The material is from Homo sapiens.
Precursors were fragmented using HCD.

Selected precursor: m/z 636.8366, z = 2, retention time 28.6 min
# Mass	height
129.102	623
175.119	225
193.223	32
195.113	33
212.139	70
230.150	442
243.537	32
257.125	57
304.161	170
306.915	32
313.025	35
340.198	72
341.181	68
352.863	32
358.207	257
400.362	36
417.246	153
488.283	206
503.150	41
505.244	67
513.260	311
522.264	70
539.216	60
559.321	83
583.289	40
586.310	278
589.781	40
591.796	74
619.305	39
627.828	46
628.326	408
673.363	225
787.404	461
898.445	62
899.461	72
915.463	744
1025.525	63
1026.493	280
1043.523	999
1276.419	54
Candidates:
  TKQQNNAALER [0.99]
Modifications: none
Formula: C51H89N19O19
Theoretical neutral mass: 1271.6582 Da
Precursor error: +0.3 ppm
Matched intensity: 81%
Protein: Chloride intracellular channel protein 5 (CLIC5, Q9NZA1)
Protein positions: 288-298
Order not fixed by the main ion series: none
Explained peaks:
175.119 → y1
212.139 → b2-H2O
230.150 → b2
257.125 → int(QQ)
304.161 → y2
340.198 → b3-H2O
341.181 → b3-NH3
358.207 → b3
417.246 → y3
488.283 → y4
513.260 → y9-H2O++
522.264 → y9++
559.321 → y5
583.289 → b5-NH3
586.310 → y10++
627.828 → parent-H2O++
628.326 → parent-NH3++
673.363 → y6
787.404 → y7
898.445 → y8-NH3
915.463 → y8
1026.493 → y9-NH3
1043.523 → y9